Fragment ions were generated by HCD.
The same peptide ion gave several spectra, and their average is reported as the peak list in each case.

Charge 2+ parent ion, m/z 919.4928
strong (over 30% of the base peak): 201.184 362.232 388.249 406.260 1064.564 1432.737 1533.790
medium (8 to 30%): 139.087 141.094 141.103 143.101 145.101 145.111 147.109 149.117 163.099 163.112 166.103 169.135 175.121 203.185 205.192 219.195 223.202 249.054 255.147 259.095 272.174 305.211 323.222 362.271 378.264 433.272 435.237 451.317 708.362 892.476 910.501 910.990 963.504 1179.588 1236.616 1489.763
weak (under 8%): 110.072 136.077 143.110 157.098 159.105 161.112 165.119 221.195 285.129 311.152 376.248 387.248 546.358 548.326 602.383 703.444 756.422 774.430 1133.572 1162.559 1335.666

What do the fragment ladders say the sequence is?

A precursor at m/z 919.4928 with charge 2+ means a neutral mass of 1836.971 Da.

y series | from C-terminus | start H2O + H+ (19.018):
y1 175.121: +156.103 = R
y2 272.174: +97.053 = P
y3 435.237: +163.063 = Y
y4 548.326: +113.089 = L/I
y(n) 708.362: +160.036 = a gap that may be C + G (this step gives no order)
y(n) 892.476: +184.114 = a gap that may be A + L/I (this step gives no order)
y(n) 963.504: +71.028 = A
y(n) 1064.564: +101.060 = T
y(n) 1179.588: +115.024 = a mass that would fit D
y(n) 1236.616: +57.028 = G
y(n) 1335.666: +99.050 = V
y(n) 1432.737: +97.071 = P
Step from the last y ion to MH+: 405.24 = T with the terminal +304.21

Series: b; read from: N-terminus; start: a proton (1.007):
b1 406.260: +405.253 = T with the terminal +304.21
b3 602.383: +196.123 = a gap that may be P + V (this step gives no order)
b5 774.430: +172.047 = a gap that may be D + G (this step gives no order)

Putting the steps together: (+304.21)-TPVG(115.024 Da)TA(184.114 Da)(160.036 Da)LYPR. This is not a full sequence. Leu and Ile weigh the same, so both are written L.

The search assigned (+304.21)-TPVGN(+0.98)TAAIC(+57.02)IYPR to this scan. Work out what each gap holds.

N(+0.98) accounts for the 115.024 gap (calc. 115.027).
AI accounts for the 184.114 gap (calc. 184.121).
C(+57.02) accounts for the 160.036 gap (calc. 160.031).
Calculated mass 1836.971 Da; observed 1836.971 Da.

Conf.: confident, 99%
Assignments: 1432.737 y13; 1064.564 y9; 406.260 b1; 1236.616 y11; 305.211 whole tag; 272.174 y2; 255.147 y2-NH3; 175.121 y1; 1179.588 y10; 910.501 prec-H2O++; 378.264 a1; 963.504 y8; 910.990 prec-NH3++; 708.362 y5; 892.476 y7; 435.237 y3; 774.430 b5; 1335.666 y12; 756.422 b5-H2O; 602.383 b3; 1162.559 y10-NH3; 136.077 immonium Y; 548.326 y4